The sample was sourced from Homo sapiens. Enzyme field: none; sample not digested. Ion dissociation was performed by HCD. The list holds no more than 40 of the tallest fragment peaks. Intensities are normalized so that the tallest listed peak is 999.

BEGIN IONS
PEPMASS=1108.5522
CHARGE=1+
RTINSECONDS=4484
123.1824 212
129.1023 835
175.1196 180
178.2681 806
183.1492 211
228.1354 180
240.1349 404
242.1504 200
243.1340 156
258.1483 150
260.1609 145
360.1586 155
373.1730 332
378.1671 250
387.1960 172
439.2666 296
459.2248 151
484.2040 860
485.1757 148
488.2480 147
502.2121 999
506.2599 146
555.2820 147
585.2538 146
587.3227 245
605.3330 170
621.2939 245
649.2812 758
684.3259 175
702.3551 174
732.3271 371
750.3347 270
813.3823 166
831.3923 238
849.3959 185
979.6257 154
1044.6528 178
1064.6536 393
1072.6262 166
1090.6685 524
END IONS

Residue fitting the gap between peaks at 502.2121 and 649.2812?
The spacing of 147.0691 matches phenylalanine (F), whose residue mass is 147.0684.

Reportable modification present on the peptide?
No modification to report.

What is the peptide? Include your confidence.
DEKEFTVQI - 0.98

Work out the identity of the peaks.
ion	m/z
b4	502.2121
b4-H2O	484.2040
b5	649.2812
b6-H2O	732.3271
b3	373.1730
b6	750.3347
EFT internal	378.1671
b7-H2O	831.3923
y2-H2O	242.1504
b7	849.3959
KEFT internal	506.2599
y2	260.1609

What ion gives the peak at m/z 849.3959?
The peak at m/z 849.3959 is assigned to b7, which represents the first 7 residues (DEKEFTV), charge 1+.